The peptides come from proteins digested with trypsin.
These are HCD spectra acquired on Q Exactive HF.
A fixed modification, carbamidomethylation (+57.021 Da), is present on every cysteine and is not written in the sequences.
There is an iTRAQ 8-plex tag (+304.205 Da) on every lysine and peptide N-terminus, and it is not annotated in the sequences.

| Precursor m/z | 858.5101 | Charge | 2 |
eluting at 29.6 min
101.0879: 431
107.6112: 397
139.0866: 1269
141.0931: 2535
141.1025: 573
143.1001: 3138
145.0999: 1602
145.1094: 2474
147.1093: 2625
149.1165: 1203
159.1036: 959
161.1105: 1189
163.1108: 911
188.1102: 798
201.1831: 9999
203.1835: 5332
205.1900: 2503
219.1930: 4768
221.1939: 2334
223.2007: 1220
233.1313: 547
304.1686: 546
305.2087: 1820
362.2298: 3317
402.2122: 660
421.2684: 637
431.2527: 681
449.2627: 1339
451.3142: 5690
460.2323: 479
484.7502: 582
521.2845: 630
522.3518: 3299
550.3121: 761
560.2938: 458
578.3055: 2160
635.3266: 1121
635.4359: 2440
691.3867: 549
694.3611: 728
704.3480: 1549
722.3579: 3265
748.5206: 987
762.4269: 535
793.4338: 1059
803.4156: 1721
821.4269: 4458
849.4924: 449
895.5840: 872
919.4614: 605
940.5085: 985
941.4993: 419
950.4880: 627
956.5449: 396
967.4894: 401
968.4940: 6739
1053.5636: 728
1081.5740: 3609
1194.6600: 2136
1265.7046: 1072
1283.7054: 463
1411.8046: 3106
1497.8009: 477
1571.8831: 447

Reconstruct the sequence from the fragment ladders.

The precursor at m/z 858.5101, charge 2+, has a neutral mass of 1715.006 Da.

Start at 19.018 (water plus a proton) and follow the y series from the C-terminus:
y1 451.3142: +432.2964 = K(+304.21)
y2 522.3518: +71.0376 = A
y3 635.4359: +113.0841 = L/I
y4 748.5206: +113.0847 = L/I
y5 895.5840: +147.0634 = F
Between the last y ion and the whole peptide (MH+): 820.43 = a gap, not read here

Stepping through the b ions from the N-terminus, beginning from a proton (1.007):
b1 362.2298: +361.2225 = G with the terminal +304.21
b2 449.2627: +87.0329 = S
b3 578.3055: +129.0428 = E
b4 635.3266: +57.0211 = G
b5 722.3579: +87.0313 = S
b6 821.4269: +99.0690 = V
b7 968.4940: +147.0671 = F
b8 1081.5740: +113.0800 = L/I
b9 1194.6600: +113.0860 = L/I
b10 1265.7046: +71.0446 = A
MH+ minus water minus the last b ion: 432.30 = K(+304.21)

The sequence assigned to this spectrum is GSEGSVFILAK, and its computed mass is 1715.008 Da. These steps cannot tell L from I.

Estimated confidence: 0.99
Peak labels: 968.4940 [b7], 451.3142 [y1], 821.4269 [b6], 1081.5740 [b8], 362.2298 [b1], 522.3518 [y2], 722.3579 [b5], 635.4359 [y3], 578.3055 [b3], 1194.6600 [b9], 305.2087 [intact tag], 803.4156 [b6-H2O], 704.3480 [b5-H2O], 449.2627 [b2], 635.3266 [b4], 1265.7046 [b10], 793.4338 [a6], 748.5206 [y4], 895.5840 [y5], 550.3121 [a3], 694.3611 [a5], 431.2527 [b2-H2O], 421.2684 [a2], 950.4880 [b7-H2O], 560.2938 [b3-H2O], 849.4924 [precursor-H2O²⁺]